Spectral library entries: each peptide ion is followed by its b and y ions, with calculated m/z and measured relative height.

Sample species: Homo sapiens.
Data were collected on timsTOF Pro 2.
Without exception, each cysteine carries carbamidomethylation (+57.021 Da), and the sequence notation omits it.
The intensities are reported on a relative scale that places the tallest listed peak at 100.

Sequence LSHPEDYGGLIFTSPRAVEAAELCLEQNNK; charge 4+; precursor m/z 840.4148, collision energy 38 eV
373.196	75	y6^2+
503.257	54	y4
535.251	76	b10^2+
632.300	100	y5
679.305	8	b6
745.384	42	y6
759.367	72	y13^2+
842.368	71	b7
905.415	40	y7
956.411	41	b9
964.978	44	y17^2+
1018.499	29	y8
1069.495	30	b10
1071.037	99	b20^2+
1089.036	67	y19^2+
1106.555	76	b21^2+
1145.578	30	y20^2+
1147.541	56	y9
1171.077	55	b22^2+
1182.579	46	b11
1227.619	45	b23^2+
1307.634	29	b24^2+

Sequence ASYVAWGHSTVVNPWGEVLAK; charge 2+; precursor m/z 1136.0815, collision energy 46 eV
218.150	85	y2
421.208	100	b4
430.302	56	y4
616.366	28	y6
678.325	91	b6
735.346	69	b7
899.499	49	y8
959.437	93	b9
1013.541	31	y9
1112.610	15	y10
1159.553	74	b11
1372.664	72	b13
1469.717	58	b14
1536.817	28	y14
1593.838	33	y15

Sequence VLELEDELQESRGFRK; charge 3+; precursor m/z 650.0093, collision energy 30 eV
213.160	36	b2
342.202	7	b3
455.286	14	b4
504.273	16	y8^2+
560.815	24	y9^2+
584.329	24	b5
625.336	46	y10^2+
682.849	38	y11^2+
699.356	45	b6
747.371	36	y12^2+
750.437	19	y6
803.913	47	y13^2+
828.399	40	b7
868.434	100	y14^2+
901.458	33	b15^2+
924.976	16	y15^2+
1364.692	11	y11

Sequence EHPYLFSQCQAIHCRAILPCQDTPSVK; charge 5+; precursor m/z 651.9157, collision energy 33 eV
246.181	58	y2
267.109	58	b2
430.266	45	y4
516.245	55	y9^2+
527.225	21	b4
531.314	100	y5
640.309	58	b5
646.341	38	y6
774.399	32	y7
787.377	56	b6
806.372	54	b13^2+
822.913	30	y14^2+
1290.557	51	b10

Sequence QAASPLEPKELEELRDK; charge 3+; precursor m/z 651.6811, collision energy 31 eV
271.140	62	b3
358.172	52	b4
568.309	38	b6
628.846	100	y10^2+
647.338	22	b12^2+
660.367	21	y5
693.367	59	y11^2+
697.352	46	b7
749.909	39	y12^2+
789.410	74	y6
794.404	47	b8
798.436	96	y13^2+
841.952	55	y14^2+
877.470	69	y15^2+
902.494	64	y7
912.989	58	y16^2+
1051.542	38	b10
1256.684	29	y10
1385.727	60	y11

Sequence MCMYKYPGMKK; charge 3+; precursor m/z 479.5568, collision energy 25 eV
280.665	69	y5^2+
292.078	82	b2
362.197	24	y6^2+
423.119	48	b3
463.270	49	y4
507.776	12	y8^2+
560.323	78	y5
573.296	62	y9^2+
586.182	43	b4
653.311	100	y10^2+
714.277	56	b5
723.386	68	y6
851.481	38	y7
877.341	34	b6
1014.544	20	y8

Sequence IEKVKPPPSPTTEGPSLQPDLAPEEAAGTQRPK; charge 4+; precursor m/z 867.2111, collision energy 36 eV
243.134	66	b2
470.297	54	b4
488.795	64	b9^2+
528.325	77	y4
587.845	74	b11^2+
592.307	57	y11^2+
598.392	56	b5
686.394	27	y6
702.890	77	b13^2+
731.401	62	b14^2+
757.432	32	y7
790.407	69	y15^2+
823.443	56	b16^2+
854.437	79	y16^2+
944.015	100	b18^2+
957.511	72	y9
976.583	64	b9
1003.021	47	y19^2+
1031.532	58	y20^2+
1096.053	56	y21^2+
1106.597	56	b21^2+
1142.115	53	b22^2+
1183.607	45	y11
1404.773	27	b13
1461.795	17	b14

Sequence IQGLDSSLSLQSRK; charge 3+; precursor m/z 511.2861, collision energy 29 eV
359.714	100	y6^2+
390.246	66	y3
503.288	5	y9^2+
518.305	51	y4
560.801	67	y10^2+
617.344	39	y11^2+
631.389	43	y5
645.854	84	y12^2+
693.373	63	b13^2+
701.346	56	b7
709.884	57	y13^2+
718.421	82	y6
814.430	29	b8
831.505	88	y7
918.537	47	y8
1005.569	24	y9
1120.596	28	y10
1233.680	50	y11
1290.701	5	y12

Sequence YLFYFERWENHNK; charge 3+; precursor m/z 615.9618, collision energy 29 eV
261.156	19	y2
277.155	24	b2
398.215	16	y3
424.223	20	b3
512.258	17	y4
556.765	27	y8^2+
587.286	25	b4
630.299	34	y9^2+
711.831	30	y10^2+
785.365	100	y11^2+
827.379	8	y6
841.907	65	y12^2+
1259.592	11	y9

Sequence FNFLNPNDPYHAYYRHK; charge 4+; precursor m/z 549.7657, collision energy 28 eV
262.119	40	b2
284.172	57	y2
409.187	92	b3
440.273	36	y3
487.751	37	y7^2+
522.271	25	b4
569.283	41	y8^2+
603.336	31	y4
617.809	100	y9^2+
636.314	36	b5
675.323	48	y10^2+
715.828	20	b12^2+
732.344	44	y11^2+
733.367	23	b6
766.399	29	y5
780.871	92	y12^2+
837.437	26	y6
837.892	32	y13^2+
894.434	28	y14^2+
962.437	24	b8
974.495	21	y7
1137.559	26	y8
1234.612	25	y9